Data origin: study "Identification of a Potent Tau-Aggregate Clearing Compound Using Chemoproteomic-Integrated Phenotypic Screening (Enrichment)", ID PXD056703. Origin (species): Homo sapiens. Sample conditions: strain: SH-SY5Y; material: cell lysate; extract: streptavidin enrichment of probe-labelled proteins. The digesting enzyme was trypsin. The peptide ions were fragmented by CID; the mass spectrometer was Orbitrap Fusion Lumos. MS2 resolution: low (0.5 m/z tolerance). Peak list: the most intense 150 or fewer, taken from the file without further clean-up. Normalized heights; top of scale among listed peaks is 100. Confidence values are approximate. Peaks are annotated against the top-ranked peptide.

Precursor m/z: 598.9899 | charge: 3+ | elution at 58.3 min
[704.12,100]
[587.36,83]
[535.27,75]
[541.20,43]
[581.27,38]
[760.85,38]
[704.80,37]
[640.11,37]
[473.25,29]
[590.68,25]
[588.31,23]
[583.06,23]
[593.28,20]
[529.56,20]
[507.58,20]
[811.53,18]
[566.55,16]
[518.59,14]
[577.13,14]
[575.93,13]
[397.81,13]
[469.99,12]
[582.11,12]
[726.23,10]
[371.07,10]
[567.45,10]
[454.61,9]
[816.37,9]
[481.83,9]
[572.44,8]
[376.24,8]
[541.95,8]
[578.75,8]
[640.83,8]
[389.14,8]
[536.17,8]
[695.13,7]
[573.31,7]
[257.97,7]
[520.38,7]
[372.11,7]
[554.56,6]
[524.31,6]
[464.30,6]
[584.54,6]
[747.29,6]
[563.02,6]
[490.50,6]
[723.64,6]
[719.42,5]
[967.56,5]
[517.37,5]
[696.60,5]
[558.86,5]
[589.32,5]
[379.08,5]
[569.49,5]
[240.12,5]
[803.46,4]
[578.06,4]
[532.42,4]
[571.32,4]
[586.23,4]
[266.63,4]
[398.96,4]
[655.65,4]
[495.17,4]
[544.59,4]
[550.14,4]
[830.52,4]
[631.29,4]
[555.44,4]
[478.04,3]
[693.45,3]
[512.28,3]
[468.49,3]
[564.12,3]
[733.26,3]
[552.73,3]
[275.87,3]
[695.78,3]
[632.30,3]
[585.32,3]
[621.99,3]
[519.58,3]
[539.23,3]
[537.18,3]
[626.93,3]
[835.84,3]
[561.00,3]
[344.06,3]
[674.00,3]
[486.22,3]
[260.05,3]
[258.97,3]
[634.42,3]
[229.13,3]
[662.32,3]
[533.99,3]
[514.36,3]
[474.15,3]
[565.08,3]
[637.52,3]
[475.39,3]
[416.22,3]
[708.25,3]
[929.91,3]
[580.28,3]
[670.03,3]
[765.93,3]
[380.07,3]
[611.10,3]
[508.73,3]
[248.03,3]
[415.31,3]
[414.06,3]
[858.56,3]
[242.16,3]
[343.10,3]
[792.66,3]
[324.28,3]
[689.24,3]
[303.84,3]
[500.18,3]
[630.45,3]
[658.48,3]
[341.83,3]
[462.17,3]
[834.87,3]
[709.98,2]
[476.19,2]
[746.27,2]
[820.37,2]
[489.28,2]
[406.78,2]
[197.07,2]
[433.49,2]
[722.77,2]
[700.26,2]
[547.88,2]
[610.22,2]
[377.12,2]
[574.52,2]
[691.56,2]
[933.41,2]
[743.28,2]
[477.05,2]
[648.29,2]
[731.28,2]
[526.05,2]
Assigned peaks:
y9(2+)	704.12
y11(3+)	541.20
y10(2+)	760.85
y8(2+)	640.11
parent-18(3+)	593.28
y10(3+)	507.58
y6(2+)	518.59
y4(2+)	397.81
y5(2+)	454.61
y1	376.24
y2	532.42
y1+i	377.12
Suggested sequence: SSTIQDQQLFDRK(tmt) (confidence 99%)
Modifications: a TMT 6/10/11-plex tag on K13
Calculated monoisotopic mass: 1793.9475 Da
Share of listed intensity explained: 25%
Backbone bonds with an ion: 9 of 12
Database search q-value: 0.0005
Protein: Actin-binding protein WASF1 (WASF1, Q92558)
Location: 103-115
Measured neutral mass: 1793.948 Da
Residues the ladder does not order: D6-Q7, F10-D11